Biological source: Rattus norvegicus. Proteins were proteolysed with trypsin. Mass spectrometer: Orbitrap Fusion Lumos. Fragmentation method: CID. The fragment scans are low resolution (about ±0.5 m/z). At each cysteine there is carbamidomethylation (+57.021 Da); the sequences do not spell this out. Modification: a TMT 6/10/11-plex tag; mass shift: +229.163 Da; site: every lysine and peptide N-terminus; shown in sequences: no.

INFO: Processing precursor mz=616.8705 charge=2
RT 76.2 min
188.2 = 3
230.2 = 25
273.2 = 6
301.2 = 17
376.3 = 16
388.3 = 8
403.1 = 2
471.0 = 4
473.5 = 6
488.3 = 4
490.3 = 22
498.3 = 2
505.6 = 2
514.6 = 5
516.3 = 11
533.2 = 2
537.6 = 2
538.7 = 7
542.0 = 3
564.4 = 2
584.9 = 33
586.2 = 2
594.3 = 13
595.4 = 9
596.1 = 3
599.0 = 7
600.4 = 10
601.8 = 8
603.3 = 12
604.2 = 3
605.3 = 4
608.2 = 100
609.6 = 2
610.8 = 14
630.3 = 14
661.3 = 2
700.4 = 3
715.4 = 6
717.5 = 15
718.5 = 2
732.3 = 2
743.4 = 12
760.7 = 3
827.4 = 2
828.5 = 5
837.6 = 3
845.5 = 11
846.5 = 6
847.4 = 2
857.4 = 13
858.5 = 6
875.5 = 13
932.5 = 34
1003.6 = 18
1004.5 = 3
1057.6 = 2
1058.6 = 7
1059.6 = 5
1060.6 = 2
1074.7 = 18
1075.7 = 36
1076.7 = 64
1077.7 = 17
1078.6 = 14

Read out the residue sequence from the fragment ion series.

Precursor at m/z 616.8705 and 2+, hence neutral mass 1231.726 Da.

y-ion series, C-terminus onward, starting at 19.018 (water plus a proton):
y1 376.3: +357.3 = K(+229.16)
y2 490.3: +114.0 = N
y3 603.3: +113.0 = L/I
y4 717.5: +114.2 = N
y5 845.5: +128.0 = Q
y6 932.5: +87.0 = S
Whole peptide (MH+) minus the last y ion: 300.2 = A with the terminal +229.16

Starting from a proton (1.007), the b series reads from the N-terminus:
b1 301.2: +300.2 = A with the terminal +229.16
b2 388.3: +87.1 = S
b3 516.3: +128.0 = Q
b4 630.3: +114.0 = N
b5 743.4: +113.1 = L/I
b6 857.4: +114.0 = N
Difference between MH+ less water and the last b ion: 357.3 = K(+229.16)

ASQNINK matches; calculated mass 1231.729 Da. These steps cannot tell L from I.

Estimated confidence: very high, 99%
Identified fragments: a1 = 273.2, b1 = 301.2, y1 = 376.3, b2 = 388.3, a3 = 488.3, y2 = 490.3, b3-H2O = 498.3, b3 = 516.3, y3 = 603.3, y3+i = 604.2, p-H2O^2 = 608.2, b4 = 630.3, y4-NH3 = 700.4, a5 = 715.4, y4 = 717.5, y4+i = 718.5, b5 = 743.4, y5-H2O = 827.4, y5-NH3 = 828.5, y5 = 845.5, y5+i = 846.5, b6 = 857.4, b6+i = 858.5, y6 = 932.5